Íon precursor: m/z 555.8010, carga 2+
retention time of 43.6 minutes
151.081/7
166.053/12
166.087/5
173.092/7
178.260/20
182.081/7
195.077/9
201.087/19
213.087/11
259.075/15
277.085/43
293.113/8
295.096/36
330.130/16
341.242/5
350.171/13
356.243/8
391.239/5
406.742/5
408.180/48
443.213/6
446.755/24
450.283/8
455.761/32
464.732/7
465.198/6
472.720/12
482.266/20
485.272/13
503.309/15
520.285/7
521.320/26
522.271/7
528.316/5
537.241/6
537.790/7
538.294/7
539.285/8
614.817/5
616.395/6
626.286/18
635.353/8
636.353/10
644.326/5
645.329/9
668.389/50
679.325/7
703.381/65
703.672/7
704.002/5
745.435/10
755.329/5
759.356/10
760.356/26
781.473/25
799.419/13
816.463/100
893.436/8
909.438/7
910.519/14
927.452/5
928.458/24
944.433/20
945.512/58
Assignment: AEELFARKF (99%)
Modifications: none
Precursor error: +0.5 ppm
Matched intensity: 32%
Backbone bonds with an ion: 7 of 8
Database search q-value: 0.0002
Protein match: Clathrin heavy chain 1 (CLTC, Q00610)
Observed mass: 1109.587 Da
Assignments: 166.087 y_1; 173.092 a_2; 201.087 b_2; 330.130 b_3; 356.243 int. ARK; 391.239 y_6++; 443.213 b_4; 446.755 y_7-H2O++; 450.283 y_3; 455.761 y_7++; 503.309 y_4-H2O; 520.285 y_8++; 521.320 y_4; 668.389 y_5; 781.473 y_6; 910.519 y_7; 945.512 b_8
Likely interfering peptide: KINEAFIEM(ox) (2+, m/z 555.78): 166.053 y_1; 295.096 y_2; 408.180 y_3; 485.272 b_4; 626.286 y_5; 703.381 b_6; 755.329 y_6; 816.463 b_7

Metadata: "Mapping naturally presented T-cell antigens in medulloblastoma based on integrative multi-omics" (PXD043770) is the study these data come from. In terms of species, the sample is from Homo sapiens. Sample details: material: brain tumor tissue; clinical group: medulloblastoma; extract: HLA class I immunoprecipitation (W6/32). Data were acquired on peptides that had not been treated with a protease. Spectra were recorded on Orbitrap Fusion Lumos using CID fragmentation.